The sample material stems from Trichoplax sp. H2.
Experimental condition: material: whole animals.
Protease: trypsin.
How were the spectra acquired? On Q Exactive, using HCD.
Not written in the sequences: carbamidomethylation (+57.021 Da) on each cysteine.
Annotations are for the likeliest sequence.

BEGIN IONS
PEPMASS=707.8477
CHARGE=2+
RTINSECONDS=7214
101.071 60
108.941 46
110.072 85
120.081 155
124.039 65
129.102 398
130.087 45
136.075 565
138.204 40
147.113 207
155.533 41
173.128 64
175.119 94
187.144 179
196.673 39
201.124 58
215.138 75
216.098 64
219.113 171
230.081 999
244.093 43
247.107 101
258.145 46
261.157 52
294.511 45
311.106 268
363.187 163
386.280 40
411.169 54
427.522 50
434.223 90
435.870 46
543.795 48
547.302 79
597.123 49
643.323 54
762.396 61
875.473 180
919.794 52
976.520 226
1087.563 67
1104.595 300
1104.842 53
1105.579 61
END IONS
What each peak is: 101.071 is imm(Q) | 129.102 is y1-18 | 130.087 is y1-17 | 136.075 is imm(Y) | 147.113 is y1 | 173.128 is internal LS-28 | 187.144 is internal TL-28 | 201.124 is internal LS | 215.138 is internal TL | 216.098 is internal SQ | 247.107 is b2-64 | 258.145 is y2-18 | 311.106 is b2 | 363.187 is y3 | 411.169 is a3 | 434.223 is y4 | 543.795 is y10-18^2 | 547.302 is y5 | 762.396 is y7 | 875.473 is y8 | 976.520 is y9 | 1087.563 is y10-17 | 1104.595 is y10
Candidates, best first:
  YM[Oxidation]QTLSQIASEK - near certain
Chemical formula: C60H99N15O22S; Monoisotopic mass: 1413.6810 Da; Precursor error: -0.1 ppm; Explained intensity: 60%; Bond coverage: 8 of 11; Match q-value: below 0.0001; Protein: Band 7 domain-containing protein (TRIADDRAFT_63487, B3RKW0); Protein positions: 256-267; Observed mass: 1413.681 Da; Order taken from the database: Y1-M2, S6-Q7, S10-E11